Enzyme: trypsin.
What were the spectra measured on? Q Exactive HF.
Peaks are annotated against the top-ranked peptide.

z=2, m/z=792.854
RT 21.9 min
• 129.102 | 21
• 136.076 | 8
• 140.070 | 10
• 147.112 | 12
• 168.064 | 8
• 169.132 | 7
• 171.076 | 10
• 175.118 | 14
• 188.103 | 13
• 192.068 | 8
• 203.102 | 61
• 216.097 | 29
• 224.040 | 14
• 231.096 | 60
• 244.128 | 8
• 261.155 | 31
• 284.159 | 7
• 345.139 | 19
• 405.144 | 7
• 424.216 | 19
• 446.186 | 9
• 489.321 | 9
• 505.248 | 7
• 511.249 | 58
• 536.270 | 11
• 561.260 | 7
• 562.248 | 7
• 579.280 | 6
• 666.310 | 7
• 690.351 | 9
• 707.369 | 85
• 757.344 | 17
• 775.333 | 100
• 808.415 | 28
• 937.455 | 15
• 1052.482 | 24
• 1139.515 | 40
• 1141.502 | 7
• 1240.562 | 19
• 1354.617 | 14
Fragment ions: 147.112 (y1 +K), 261.155 (y2 +N), 424.216 (y3 +Y), 511.249 (y4 +S), 707.369 (y6 +PV), 808.415 (y7 +T), 937.455 (y8 +E), 1052.482 (y9 +D), 1139.515 (y10 +S), 1240.562 (y11 +T), 1354.617 (y12 +N), 231.096 (b2 +TE), 345.139 (b3 +N), 446.186 (b4 +T), 129.102 (y1-H2O), 244.128 (y2-NH3), 561.260 (y10-H2O^2+), 203.102 (a2), 188.103 (internal-NT-CO), 216.097 (internal-NT), 284.159 (internal-PVS), 136.076 (imm(Y))
Ranking:
- TENTSDETPVSYNK - 0.99
PTMs: none
Formula: C65H101N17O29
Theoretical neutral mass: 1583.6951 Da
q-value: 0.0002
Order not fixed by the main ion series: T1-E2, P9-V10